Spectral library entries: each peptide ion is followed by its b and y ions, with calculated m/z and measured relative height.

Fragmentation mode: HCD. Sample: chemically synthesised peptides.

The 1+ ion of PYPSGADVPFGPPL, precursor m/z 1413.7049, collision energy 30
<peak mz="229.155" i="130"/> "y2"
<peak mz="261.123" i="70"/> "b2"
<peak mz="326.207" i="570"/> "y3"
<peak mz="358.176" i="20"/> "b3"
<peak mz="383.229" i="280"/> "y4"
<peak mz="445.208" i="40"/> "b4"
<peak mz="502.230" i="20"/> "b5"
<peak mz="530.297" i="30"/> "y5"
<peak mz="573.267" i="130"/> "b6"
<peak mz="627.350" i="1000"/> "y6"
<peak mz="688.294" i="260"/> "b7"
<peak mz="726.419" i="130"/> "y7"
<peak mz="787.362" i="190"/> "b8"
<peak mz="884.415" i="30"/> "b9"
<peak mz="1031.483" i="50"/> "b10"
<peak mz="1088.505" i="90"/> "b11"
<peak mz="1153.589" i="70"/> "y12"
<peak mz="1185.557" i="20"/> "b12"

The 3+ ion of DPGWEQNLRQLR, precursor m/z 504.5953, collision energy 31
<peak mz="175.119" i="100"/> "y1"
<peak mz="213.087" i="100"/> "b2"
<peak mz="270.108" i="90"/> "b3"
<peak mz="288.203" i="10"/> "y2"
<peak mz="343.227" i="10"/> "y5(2+)"
<peak mz="400.248" i="30"/> "y6(2+)"
<peak mz="416.262" i="30"/> "y3"
<peak mz="456.188" i="10"/> "b4"
<peak mz="464.278" i="170"/> "y7(2+)"
<peak mz="528.799" i="510"/> "y8(2+)"
<peak mz="621.839" i="380"/> "y9(2+)"
<peak mz="650.349" i="1000"/> "y10(2+)"
<peak mz="698.876" i="40"/> "y11(2+)"

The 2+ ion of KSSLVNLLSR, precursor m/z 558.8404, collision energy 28
<peak mz="175.119" i="90"/> "y1"
<peak mz="216.134" i="170"/> "b2"
<peak mz="262.151" i="80"/> "y2"
<peak mz="303.166" i="40"/> "b3"
<peak mz="375.235" i="90"/> "y3"
<peak mz="416.250" i="90"/> "b4"
<peak mz="488.319" i="90"/> "y4"
<peak mz="494.793" i="10"/> "y9(2+)"
<peak mz="515.319" i="100"/> "b5"
<peak mz="602.362" i="370"/> "y5"
<peak mz="629.362" i="20"/> "b6"
<peak mz="701.430" i="380"/> "y6"
<peak mz="742.446" i="40"/> "b7"
<peak mz="814.515" i="150"/> "y7"
<peak mz="855.530" i="40"/> "b8"
<peak mz="901.547" i="550"/> "y8"
<peak mz="942.562" i="30"/> "b9"
<peak mz="988.579" i="1000"/> "y9"

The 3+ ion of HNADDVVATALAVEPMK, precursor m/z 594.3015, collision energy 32
<peak mz="147.113" i="90"/> "y1"
<peak mz="252.109" i="70"/> "b2"
<peak mz="278.153" i="60"/> "y2"
<peak mz="323.146" i="20"/> "b3"
<peak mz="326.638" i="50"/> "b6(2+)"
<peak mz="375.206" i="680"/> "y3"
<peak mz="376.172" i="240"/> "b7(2+)"
<peak mz="394.223" i="30"/> "y7(2+)"
<peak mz="411.691" i="130"/> "b8(2+)"
<peak mz="438.173" i="30"/> "b4"
<peak mz="462.215" i="110"/> "b9(2+)"
<peak mz="497.733" i="50"/> "b10(2+)"
<peak mz="504.249" i="150"/> "y4"
<peak mz="553.200" i="280"/> "b5"
<peak mz="554.275" i="40"/> "b11(2+)"
<peak mz="589.794" i="20"/> "b12(2+)"
<peak mz="603.317" i="300"/> "y5"
<peak mz="652.269" i="1000"/> "b6"
<peak mz="674.354" i="610"/> "y6"
<peak mz="751.337" i="470"/> "b7"
<peak mz="787.438" i="510"/> "y7"
<peak mz="822.374" i="180"/> "b8"
<peak mz="858.475" i="210"/> "y8"
<peak mz="923.422" i="40"/> "b9"
<peak mz="959.523" i="170"/> "y9"
<peak mz="994.459" i="130"/> "b10"
<peak mz="1030.560" i="140"/> "y10"

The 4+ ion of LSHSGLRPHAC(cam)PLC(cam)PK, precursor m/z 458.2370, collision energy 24
<peak mz="147.113" i="20"/> "y1"
<peak mz="201.123" i="80"/> "b2"
<peak mz="244.166" i="70"/> "y2"
<peak mz="307.670" i="110"/> "y5(2+)"
<peak mz="329.182" i="30"/> "b9(3+)"
<peak mz="338.182" i="20"/> "b3"
<peak mz="352.861" i="20"/> "b10(3+)"
<peak mz="387.685" i="30"/> "y6(2+)"
<peak mz="404.196" i="70"/> "y3"
<peak mz="406.205" i="200"/> "b11(3+)"
<peak mz="423.204" i="20"/> "y7(2+)"
<peak mz="438.556" i="10"/> "b12(3+)"
<peak mz="469.245" i="10"/> "y12(3+)"
<peak mz="493.270" i="160"/> "b9(2+)"
<peak mz="498.255" i="100"/> "y13(3+)"
<peak mz="517.280" i="30"/> "y4"
<peak mz="528.789" i="90"/> "b10(2+)"
<peak mz="543.942" i="550"/> "y14(3+)"
<peak mz="561.945" i="10"/> "b15(3+)"
<peak mz="572.952" i="1000"/> "y15(3+)"
<peak mz="595.320" i="20"/> "b6"
<peak mz="608.804" i="100"/> "b11(2+)"
<peak mz="614.333" i="440"/> "y5"
<peak mz="657.330" i="10"/> "b12(2+)"
<peak mz="703.363" i="60"/> "y12(2+)"
<peak mz="713.872" i="40"/> "b13(2+)"
<peak mz="746.879" i="200"/> "y13(2+)"
<peak mz="774.364" i="30"/> "y6"

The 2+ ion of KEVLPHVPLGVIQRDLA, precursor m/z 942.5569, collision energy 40
<peak mz="258.145" i="160"/> "b2"
<peak mz="357.213" i="160"/> "b3"
<peak mz="436.253" i="20"/> "y8(2+)"
<peak mz="470.297" i="130"/> "b4"
<peak mz="474.267" i="50"/> "y4"
<peak mz="602.326" i="50"/> "y5"
<peak mz="704.409" i="50"/> "b6"
<peak mz="715.410" i="50"/> "y6"
<peak mz="803.477" i="40"/> "b7"
<peak mz="814.478" i="30"/> "y7"
<peak mz="871.500" i="80"/> "y8"
<peak mz="984.584" i="50"/> "y9"
<peak mz="1081.636" i="1000"/> "y10"
<peak mz="1180.705" i="160"/> "y11"
<peak mz="1317.764" i="50"/> "y12"
<peak mz="1414.817" i="150"/> "y13"

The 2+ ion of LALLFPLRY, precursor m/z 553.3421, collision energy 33
<peak mz="185.128" i="520"/> "b2"
<peak mz="274.663" i="40"/> "y4(2+)"
<peak mz="298.213" i="470"/> "b3"
<peak mz="338.182" i="20"/> "y2"
<peak mz="348.197" i="70"/> "y5(2+)"
<peak mz="411.297" i="40"/> "b4"
<peak mz="451.266" i="20"/> "y3"
<peak mz="548.319" i="800"/> "y4"
<peak mz="695.388" i="1000"/> "y5"
<peak mz="808.472" i="510"/> "y6"
<peak mz="921.556" i="280"/> "y7"
<peak mz="992.593" i="110"/> "y8"

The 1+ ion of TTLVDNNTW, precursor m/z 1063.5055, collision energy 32
<peak mz="203.103" i="514"/> "b2"
<peak mz="205.097" i="189"/> "y1"
<peak mz="306.145" i="351"/> "y2"
<peak mz="316.187" i="1000"/> "b3"
<peak mz="415.255" i="432"/> "b4"
<peak mz="530.282" i="324"/> "b5"
<peak mz="644.325" i="135"/> "b6"
<peak mz="758.368" i="189"/> "b7"
<peak mz="859.416" i="108"/> "b8"

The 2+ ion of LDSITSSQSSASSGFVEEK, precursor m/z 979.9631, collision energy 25
<peak mz="147.113" i="90"/> "y1"
<peak mz="229.118" i="90"/> "b2"
<peak mz="276.155" i="200"/> "y2"
<peak mz="316.150" i="350"/> "b3"
<peak mz="405.198" i="250"/> "y3"
<peak mz="429.234" i="70"/> "b4"
<peak mz="504.266" i="330"/> "y4"
<peak mz="530.282" i="140"/> "b5"
<peak mz="617.314" i="100"/> "b6"
<peak mz="651.335" i="110"/> "y5"
<peak mz="708.356" i="210"/> "y6"
<peak mz="765.850" i="140"/> "y15(2+)"
<peak mz="795.388" i="270"/> "y7"
<peak mz="832.405" i="110"/> "b8"
<peak mz="865.908" i="110"/> "y17(2+)"
<peak mz="882.420" i="460"/> "y8"
<peak mz="919.437" i="110"/> "b9"
<peak mz="953.457" i="290"/> "y9"
<peak mz="1040.490" i="430"/> "y10"
<peak mz="1127.521" i="930"/> "y11"
<peak mz="1255.580" i="350"/> "y12"
<peak mz="1342.612" i="640"/> "y13"
<peak mz="1429.644" i="740"/> "y14"
<peak mz="1530.692" i="1000"/> "y15"
<peak mz="1683.771" i="70"/> "b17"

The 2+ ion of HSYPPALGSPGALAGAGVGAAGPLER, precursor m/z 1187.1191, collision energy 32
<peak mz="175.119" i="40"/> "y1"
<peak mz="225.098" i="110"/> "b2"
<peak mz="388.162" i="110"/> "b3"
<peak mz="485.214" i="10"/> "b4"
<peak mz="514.298" i="20"/> "y4"
<peak mz="571.320" i="40"/> "y5"
<peak mz="642.357" i="20"/> "y6"
<peak mz="653.304" i="20"/> "b6"
<peak mz="713.394" i="10"/> "y7"
<peak mz="732.402" i="20"/> "y17(2+)"
<peak mz="766.388" i="50"/> "b7"
<peak mz="770.416" i="40"/> "y8"
<peak mz="823.410" i="20"/> "b8"
<peak mz="910.442" i="40"/> "b9"
<peak mz="926.505" i="40"/> "y10"
<peak mz="945.016" i="40"/> "y22(2+)"
<peak mz="993.542" i="1000"/> "y23(2+)"
<peak mz="997.543" i="20"/> "y11"
<peak mz="1054.564" i="60"/> "y12"
<peak mz="1075.074" i="60"/> "y24(2+)"
<peak mz="1125.601" i="60"/> "y13"
<peak mz="1238.685" i="30"/> "y14"
<peak mz="1366.744" i="20"/> "y16"
<peak mz="1463.797" i="200"/> "y17"
<peak mz="1550.828" i="40"/> "y18"
<peak mz="1607.850" i="130"/> "y19"
<peak mz="1720.934" i="40"/> "y20"
<peak mz="1791.971" i="10"/> "y21"
<peak mz="1889.024" i="70"/> "y22"
<peak mz="1986.077" i="80"/> "y23"

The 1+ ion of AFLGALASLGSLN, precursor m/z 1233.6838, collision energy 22
<peak mz="332.197" i="21"/> "b3"
<peak mz="389.218" i="52"/> "b4"
<peak mz="390.198" i="31"/> "y4"
<peak mz="460.255" i="309"/> "b5"
<peak mz="503.282" i="103"/> "y5"
<peak mz="573.340" i="619"/> "b6"
<peak mz="590.314" i="309"/> "y6"
<peak mz="644.377" i="1000"/> "b7"
<peak mz="661.352" i="289"/> "y7"
<peak mz="731.409" i="722"/> "b8"
<peak mz="774.436" i="144"/> "y8"
<peak mz="844.493" i="526"/> "b9"
<peak mz="845.473" i="31"/> "y9"
<peak mz="901.514" i="516"/> "b10"
<peak mz="902.494" i="82"/> "y10"
<peak mz="988.546" i="392"/> "b11"
<peak mz="1015.578" i="82"/> "y11"
<peak mz="1101.630" i="227"/> "b12"

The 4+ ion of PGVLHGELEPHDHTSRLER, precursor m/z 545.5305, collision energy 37
<peak mz="155.081" i="510"/> "b2"
<peak mz="175.119" i="440"/> "y1"
<peak mz="252.650" i="100"/> "b5(2+)"
<peak mz="254.150" i="340"/> "b3"
<peak mz="281.161" i="90"/> "b6(2+)"
<peak mz="345.682" i="160"/> "b7(2+)"
<peak mz="367.234" i="110"/> "b4"
<peak mz="381.217" i="50"/> "y6(2+)"
<peak mz="384.195" i="290"/> "y9(3+)"
<peak mz="402.224" i="60"/> "b8(2+)"
<peak mz="416.546" i="430"/> "y10(3+)"
<peak mz="449.746" i="1000"/> "y7(2+)"
<peak mz="504.293" i="110"/> "b5"
<peak mz="507.260" i="390"/> "y8(2+)"
<peak mz="575.789" i="460"/> "y9(2+)"
<peak mz="604.963" i="400"/> "y15(3+)"
<peak mz="624.316" i="930"/> "y10(2+)"
<peak mz="688.837" i="210"/> "y11(2+)"
<peak mz="690.357" i="170"/> "b7"
<peak mz="694.687" i="90"/> "y18(3+)"
<peak mz="745.379" i="240"/> "y12(2+)"
<peak mz="761.426" i="60"/> "y6"
<peak mz="803.441" i="100"/> "b8"
<peak mz="809.900" i="130"/> "y13(2+)"
<peak mz="838.411" i="660"/> "y14(2+)"
<peak mz="898.485" i="160"/> "y7"
<peak mz="906.940" i="70"/> "y15(2+)"
<peak mz="932.484" i="120"/> "b9"
<peak mz="1150.571" i="50"/> "y9"

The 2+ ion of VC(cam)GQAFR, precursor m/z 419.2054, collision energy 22
<peak mz="175.119" i="30"/> "y1"
<peak mz="260.106" i="330"/> "b2"
<peak mz="317.128" i="20"/> "b3"
<peak mz="322.187" i="40"/> "y2"
<peak mz="369.671" i="430"/> "y6(2+)"
<peak mz="393.224" i="70"/> "y3"
<peak mz="445.186" i="10"/> "b4"
<peak mz="521.283" i="50"/> "y4"
<peak mz="578.305" i="1000"/> "y5"
<peak mz="738.335" i="420"/> "y6"

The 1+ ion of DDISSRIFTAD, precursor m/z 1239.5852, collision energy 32
<peak mz="344.145" i="80"/> "b3"
<peak mz="431.177" i="110"/> "b4"
<peak mz="674.310" i="220"/> "b6"
<peak mz="722.383" i="50"/> "y6"
<peak mz="787.394" i="40"/> "b7"
<peak mz="809.415" i="60"/> "y7"
<peak mz="896.447" i="50"/> "y8"
<peak mz="934.463" i="50"/> "b8"
<peak mz="1009.531" i="1000"/> "y9"
<peak mz="1106.548" i="270"/> "b10"
<peak mz="1124.558" i="580"/> "y10"